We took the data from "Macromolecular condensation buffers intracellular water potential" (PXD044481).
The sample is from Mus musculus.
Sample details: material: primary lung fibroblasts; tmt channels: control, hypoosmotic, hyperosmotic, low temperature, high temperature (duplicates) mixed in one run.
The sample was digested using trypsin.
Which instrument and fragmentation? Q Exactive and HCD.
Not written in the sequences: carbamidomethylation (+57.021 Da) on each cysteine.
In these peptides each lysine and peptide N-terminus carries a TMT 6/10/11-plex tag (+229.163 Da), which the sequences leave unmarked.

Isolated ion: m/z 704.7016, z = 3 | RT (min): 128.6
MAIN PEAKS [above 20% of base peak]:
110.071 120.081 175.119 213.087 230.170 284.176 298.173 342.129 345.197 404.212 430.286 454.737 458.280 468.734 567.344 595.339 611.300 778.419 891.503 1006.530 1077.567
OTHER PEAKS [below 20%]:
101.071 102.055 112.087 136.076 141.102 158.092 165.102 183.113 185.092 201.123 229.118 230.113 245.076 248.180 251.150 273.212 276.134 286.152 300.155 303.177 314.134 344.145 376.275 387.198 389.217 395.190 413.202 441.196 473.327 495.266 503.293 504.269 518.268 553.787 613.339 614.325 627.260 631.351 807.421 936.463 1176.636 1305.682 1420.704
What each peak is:
ion	m/z
b3	595.339
b2	458.280
b5++	404.212
b6++	468.734
Imm-H	110.071
b1	345.197
int(PD)	213.087
int(PDE)	342.129
a3	567.344
y9	1077.567
y6	778.419
y7	891.503
y1	175.119
cleaved tag	230.170
b9++	611.300
Imm-F	120.081
y8	1006.530
a2	430.286
b3++	298.173
y5	631.351
b7++	518.268
int(PD-CO)	185.092
y4	503.293
int(FQ)	276.134
y10	1176.636
int(PDEV)	441.196
int(TQ)	230.113
y3-NH3	387.198
int(VT)	201.123
int(PDEVAD)	627.260
Imm-Q	101.071
y1-NH3	158.092
y11	1305.682
int(DE)	245.076
int(EV)	229.118
int(EVA)	300.155
y2	303.177
y12	1420.704
y5-NH3	614.325
int(VT-H2O)	183.113
y2-NH3	286.152
b5	807.421
int(LH)	251.150
b8++	553.787
int(DEV)	344.145
int(LFQ)	389.217
Imm-E	102.055
Imm-R-NH3	112.087
y5-H2O	613.339
b6	936.463
Matches:
1. DLHPDEVADLFQVTQR, probability 99%
Molecular formula: C90[13C]4H147N24[15N]O30
Calculated mass: 2111.0850 Da
Error: -1.0 ppm
Share of listed intensity explained: 89%
Precursor neutral mass: 2111.083 Da
Order not fixed by the main ion series: V13-T14